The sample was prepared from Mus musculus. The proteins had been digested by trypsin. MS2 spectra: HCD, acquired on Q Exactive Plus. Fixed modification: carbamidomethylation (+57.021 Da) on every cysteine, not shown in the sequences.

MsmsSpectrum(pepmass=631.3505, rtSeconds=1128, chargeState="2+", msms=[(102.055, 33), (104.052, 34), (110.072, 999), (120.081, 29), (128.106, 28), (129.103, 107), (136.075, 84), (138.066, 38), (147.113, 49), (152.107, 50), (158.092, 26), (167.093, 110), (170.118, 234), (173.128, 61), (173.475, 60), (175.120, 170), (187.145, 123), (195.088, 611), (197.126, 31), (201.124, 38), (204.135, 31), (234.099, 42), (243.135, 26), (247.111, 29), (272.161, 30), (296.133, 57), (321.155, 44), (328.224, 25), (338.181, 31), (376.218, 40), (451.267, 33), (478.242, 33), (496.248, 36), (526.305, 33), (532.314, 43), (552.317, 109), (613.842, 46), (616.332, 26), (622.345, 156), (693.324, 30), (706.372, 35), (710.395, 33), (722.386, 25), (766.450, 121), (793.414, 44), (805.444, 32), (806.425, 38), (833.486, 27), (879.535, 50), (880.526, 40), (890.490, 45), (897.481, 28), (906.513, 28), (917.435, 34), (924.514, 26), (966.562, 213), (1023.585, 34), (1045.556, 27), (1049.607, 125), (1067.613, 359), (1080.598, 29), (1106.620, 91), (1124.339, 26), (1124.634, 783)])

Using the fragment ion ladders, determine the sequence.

Neutral precursor mass: 1260.686 Da, from m/z 631.3505 at charge 2+.

For the y series, read from the C-terminus and start from water plus a proton (19.018):
y1 175.120: +156.102 = R
y2 338.181: +163.061 = Y
y3 451.267: +113.086 = L/I
y4 552.317: +101.050 = T
y 766.450: +214.133 = a gap consistent with L/I + T
y 879.535: +113.085 = L/I
y 966.562: +87.027 = S
y 1067.613: +101.051 = T
y 1124.634: +57.021 = G
Remaining mass between the last y ion and MH+: 137.06 = H

b ladder (N-terminus first), start = proton (1.007):
b2 195.088: +194.081 = a gap consistent with G + H
b3 296.133: +101.045 = T
b5 496.248: +200.115 = a gap consistent with L/I + S, or T + V
b 710.395: +214.147 = a gap consistent with L/I + T
b 924.514: +214.119 = a gap consistent with L/I + T
How far from the last b ion to MH+ minus water? 319.17 = a gap consistent with R + Y

That gives HGTSL[214.147]TLYR; these steps do not settle the rest. Leu and Ile weigh the same, so both are written L.

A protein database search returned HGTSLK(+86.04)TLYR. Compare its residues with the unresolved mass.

Gap 214.147 -> K(+86.04) (214.132)
Peptide mass: 1260.683 Da (calculated).

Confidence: 90%
Peak assignments:
* 110.07 = imm H
* 136.08 = imm Y
* 158.09 = y1-NH3
* 167.09 = a2
* 173.13 = internal-SL-CO
* 175.12 = y1
* 195.09 = b2
* 201.12 = internal-SL
* 296.13 = b3
* 321.16 = y2-NH3
* 328.22 = internal-LK(+86.04)
* 338.18 = y2
* 451.27 = y3
* 478.24 = b5-H2O
* 496.25 = b5
* 552.32 = y4
* 622.35 = precursor-H2O++
* 710.40 = b6
* 766.45 = y5
* 793.41 = b7-H2O
* 879.54 = y6
* 906.51 = b8-H2O
* 924.51 = b8
* 966.56 = y7
* 1049.61 = y8-H2O
* 1067.61 = y8
* 1106.62 = y9-H2O
* 1124.63 = y9